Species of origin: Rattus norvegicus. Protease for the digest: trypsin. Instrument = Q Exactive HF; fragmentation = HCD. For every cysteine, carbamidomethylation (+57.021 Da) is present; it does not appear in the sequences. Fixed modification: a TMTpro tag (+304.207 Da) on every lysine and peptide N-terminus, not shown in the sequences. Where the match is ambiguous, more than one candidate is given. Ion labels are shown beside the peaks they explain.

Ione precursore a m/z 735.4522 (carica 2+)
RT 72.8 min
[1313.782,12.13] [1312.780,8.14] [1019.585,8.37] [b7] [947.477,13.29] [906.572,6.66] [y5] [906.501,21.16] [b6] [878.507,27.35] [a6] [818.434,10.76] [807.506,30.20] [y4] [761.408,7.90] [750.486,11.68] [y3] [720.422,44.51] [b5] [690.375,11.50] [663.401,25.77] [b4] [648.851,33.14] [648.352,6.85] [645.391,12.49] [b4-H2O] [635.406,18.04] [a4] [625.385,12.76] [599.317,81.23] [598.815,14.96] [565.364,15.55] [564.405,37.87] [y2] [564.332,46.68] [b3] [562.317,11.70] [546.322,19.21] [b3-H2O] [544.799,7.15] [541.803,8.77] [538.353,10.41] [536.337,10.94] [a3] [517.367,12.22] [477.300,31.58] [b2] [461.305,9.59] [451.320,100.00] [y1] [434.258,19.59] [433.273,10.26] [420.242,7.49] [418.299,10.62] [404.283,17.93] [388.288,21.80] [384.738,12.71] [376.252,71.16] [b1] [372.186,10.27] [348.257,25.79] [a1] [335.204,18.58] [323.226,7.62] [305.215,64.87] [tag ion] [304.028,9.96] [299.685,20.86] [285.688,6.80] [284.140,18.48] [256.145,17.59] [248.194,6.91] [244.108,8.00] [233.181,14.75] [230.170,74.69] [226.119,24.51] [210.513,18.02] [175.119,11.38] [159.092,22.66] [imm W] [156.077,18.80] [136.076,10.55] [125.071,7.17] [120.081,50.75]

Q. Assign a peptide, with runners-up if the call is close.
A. ATSVGWLK, probability 0.99

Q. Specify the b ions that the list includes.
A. b1, b2, b3, b4, b5, b6 and b7.